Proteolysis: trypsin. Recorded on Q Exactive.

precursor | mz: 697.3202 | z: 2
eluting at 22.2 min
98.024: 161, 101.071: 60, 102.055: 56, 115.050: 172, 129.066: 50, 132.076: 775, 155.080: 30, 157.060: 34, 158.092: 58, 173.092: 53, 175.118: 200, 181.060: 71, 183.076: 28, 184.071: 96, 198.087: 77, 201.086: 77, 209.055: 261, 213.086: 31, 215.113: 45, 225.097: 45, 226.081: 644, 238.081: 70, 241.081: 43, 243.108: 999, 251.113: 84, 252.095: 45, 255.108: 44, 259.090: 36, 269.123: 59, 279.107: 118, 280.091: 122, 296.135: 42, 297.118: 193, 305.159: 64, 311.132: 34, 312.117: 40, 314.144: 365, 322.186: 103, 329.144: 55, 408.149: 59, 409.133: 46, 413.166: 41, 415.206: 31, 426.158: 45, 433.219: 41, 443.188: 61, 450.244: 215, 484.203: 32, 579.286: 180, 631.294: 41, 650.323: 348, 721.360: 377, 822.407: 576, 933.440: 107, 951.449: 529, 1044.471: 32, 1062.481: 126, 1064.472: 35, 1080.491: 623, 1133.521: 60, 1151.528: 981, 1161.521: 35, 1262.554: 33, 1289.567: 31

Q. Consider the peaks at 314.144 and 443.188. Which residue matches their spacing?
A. Taking the difference yields 129.044, in agreement with glutamate (E), residue mass 129.043.

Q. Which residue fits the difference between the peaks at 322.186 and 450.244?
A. Difference 128.058, in line with glutamine (Q) (residue mass 128.059).

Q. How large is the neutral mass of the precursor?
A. A neutral mass of 1392.626 Da follows from (m/z − 1.00728) × 2.

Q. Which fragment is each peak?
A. y(1) +R 175.118, y(2) +F 322.186, y(3) +Q 450.244, y(4) +E 579.286, y(5) +A 650.323, y(6) +A 721.360, y(7) +T 822.407, y(8) +E 951.449, y(9) +E 1080.491, y(10) +A 1151.528, b(2) +NQ 243.108, b(3) +A 314.144, b(4) +E 443.188, y(1)-NH3 158.092, y(2)-NH3 305.159, y(3)-NH3 433.219, y(8)-H2O 933.440, y(9)-H2O 1062.481, y(10)-H2O 1133.521, y(11)-NH3 1262.554, y(11)-H2O(2+) 631.294, b(2)-H2O 225.097, b(2)-NH3 226.081, b(3)-H2O 296.135, b(3)-NH3 297.118, b(4)-NH3 426.158, a(2) 215.113, int. TA-H2O 155.080, int. TA 173.092, int. AE-H2O 183.076, int. AE 201.086, int. EE-H2O 241.081, int. EE 259.090, int. QAE-H2O 311.132, int. QAE 329.144, immonium Q 101.071, immonium E 102.055

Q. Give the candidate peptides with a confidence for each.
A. NQAEETAAEQFR (0.99)

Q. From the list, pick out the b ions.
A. b2, b3 and b4.

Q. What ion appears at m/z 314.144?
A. The ion at m/z 314.144 is b(3), corresponding to the first 3 residues (NQA), charge 1+.

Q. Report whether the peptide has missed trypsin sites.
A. Missed cleavages: none.